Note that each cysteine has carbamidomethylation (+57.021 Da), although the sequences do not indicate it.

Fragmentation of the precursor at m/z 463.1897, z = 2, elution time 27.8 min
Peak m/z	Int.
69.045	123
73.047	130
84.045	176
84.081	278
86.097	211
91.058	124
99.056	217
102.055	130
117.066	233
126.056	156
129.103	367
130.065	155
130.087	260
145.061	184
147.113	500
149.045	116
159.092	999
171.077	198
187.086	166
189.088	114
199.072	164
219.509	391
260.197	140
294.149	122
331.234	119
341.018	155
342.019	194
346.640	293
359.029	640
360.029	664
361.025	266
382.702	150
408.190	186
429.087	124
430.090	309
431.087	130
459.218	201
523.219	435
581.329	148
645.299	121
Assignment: ESWDNM[+15.9949]K
Est. probability: 0.99
Modified residues: oxidation on M6
Theoretical neutral mass: 924.3647 Da
Intensity explained: 44%
Backbone bonds with an ion: 4 of 6
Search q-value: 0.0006
Protein: BcDNA.GH02220 (OXA1L, Q9Y171)
Species: Drosophila melanogaster
Measured neutral mass: 924.365 Da
Peak labels: {"147.113": "y1", "294.149": "y2", "408.190": "y3", "523.219": "y4", "129.103": "y1-H2O", "130.087": "y1-NH3", "459.218": "y4-CH4SO", "645.299": "y5-CH4SO", "346.640": "y5-NH3²⁺", "199.072": "b2-H2O", "102.055": "a1", "189.088": "a2", "84.045": "E-H2O immonium", "84.081": "K-NH3 immonium", "159.092": "W immonium"}

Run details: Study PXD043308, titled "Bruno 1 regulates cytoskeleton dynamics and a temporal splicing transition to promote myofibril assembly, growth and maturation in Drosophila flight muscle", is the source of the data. The sample material stems from Drosophila melanogaster. Recorded for this sample: material: flight muscle. Digestion of the proteins employed trypsin. Instrument and fragmentation method: Q Exactive HF, HCD.